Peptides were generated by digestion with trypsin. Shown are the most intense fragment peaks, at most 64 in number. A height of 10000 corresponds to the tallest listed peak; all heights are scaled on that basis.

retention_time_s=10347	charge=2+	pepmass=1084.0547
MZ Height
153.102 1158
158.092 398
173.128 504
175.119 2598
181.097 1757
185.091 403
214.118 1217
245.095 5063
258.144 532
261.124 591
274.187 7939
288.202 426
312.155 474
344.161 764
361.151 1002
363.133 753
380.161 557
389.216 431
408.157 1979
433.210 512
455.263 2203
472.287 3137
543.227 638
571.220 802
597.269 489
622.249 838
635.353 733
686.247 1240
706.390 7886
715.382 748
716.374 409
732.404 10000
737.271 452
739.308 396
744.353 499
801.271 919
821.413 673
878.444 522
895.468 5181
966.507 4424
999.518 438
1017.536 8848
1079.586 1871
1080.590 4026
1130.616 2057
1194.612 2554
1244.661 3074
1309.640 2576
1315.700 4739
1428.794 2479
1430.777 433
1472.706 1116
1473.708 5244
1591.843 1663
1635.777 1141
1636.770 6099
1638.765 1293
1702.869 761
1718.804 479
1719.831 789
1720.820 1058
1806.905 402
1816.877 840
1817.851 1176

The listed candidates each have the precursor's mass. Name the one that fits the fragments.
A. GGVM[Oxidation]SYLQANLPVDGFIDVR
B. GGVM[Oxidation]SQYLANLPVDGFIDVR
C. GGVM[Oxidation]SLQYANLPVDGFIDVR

B, that is, GGVM[Oxidation]SQYLANLPVDGFIDVR.

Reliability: 90%
Peaks accounted for: 158.09: y1-NH3; 175.12: y1; 214.12: b3; 274.19: y2; 312.16: int. PVD; 361.15: b4; 363.13: int. M[Oxidation]SQ; 389.22: y3; 433.21: int. DGFI; 706.39: y6; 739.31: b7; 821.41: y7; 999.52: y9-H2O; 1017.54: y9; 1130.62: y10; 1244.66: y11; 1315.70: y12; 1428.79: y13; 1591.84: y14; 1702.87: y15-NH3